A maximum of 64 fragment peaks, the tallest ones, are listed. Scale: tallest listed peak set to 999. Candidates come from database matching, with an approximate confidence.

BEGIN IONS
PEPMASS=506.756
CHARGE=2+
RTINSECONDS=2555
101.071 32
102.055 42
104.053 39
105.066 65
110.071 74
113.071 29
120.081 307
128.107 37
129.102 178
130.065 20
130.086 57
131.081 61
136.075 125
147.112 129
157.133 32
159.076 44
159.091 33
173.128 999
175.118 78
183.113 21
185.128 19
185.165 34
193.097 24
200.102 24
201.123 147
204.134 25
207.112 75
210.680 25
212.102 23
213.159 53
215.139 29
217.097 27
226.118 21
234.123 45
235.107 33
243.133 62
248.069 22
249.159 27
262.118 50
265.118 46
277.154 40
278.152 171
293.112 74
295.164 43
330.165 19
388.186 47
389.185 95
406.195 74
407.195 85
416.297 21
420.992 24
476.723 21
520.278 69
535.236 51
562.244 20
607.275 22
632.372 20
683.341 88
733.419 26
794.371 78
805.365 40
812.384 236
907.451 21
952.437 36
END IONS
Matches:
1) SIEYLEMK	0.99
Elemental formula: C45H73N9O15S; Intensity explained: 66%; Backbone bonds with an ion: 6 of 7; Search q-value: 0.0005; Source protein: Cytochrome c oxidase subunit (LOC116292349, A0A6P8HS29)
Ion assignments: imm. E 102.055, imm. M 104.053, y1-H2O 129.102, y1-NH3 130.086, imm. Y 136.075, y1 147.112, a2 173.128, b2-H2O 183.113, b2 201.123, int(IE-CO) 215.139, int(IE) 243.133, int(YL-CO) 249.159, int(EY-CO) 265.118, int(YL) 277.154, y2 278.152, int(EY) 293.112, b3 330.165, int(IEY-H2O) 388.186, y3-H2O 389.185, int(IEY) 406.195, y3 407.195, y4 520.278, int(EYLE) 535.236, y5 683.341, y6-H2O 794.371, y6 812.384, y7-H2O 907.451

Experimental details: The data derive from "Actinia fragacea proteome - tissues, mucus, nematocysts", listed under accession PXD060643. The biological source of the sample is Actinia fragacea. Sample conditions: material: nematocysts; extract: SDT buffer protein extract, trypsin digest. Proteins were subjected to digestion with trypsin. Data acquired on Q Exactive HF.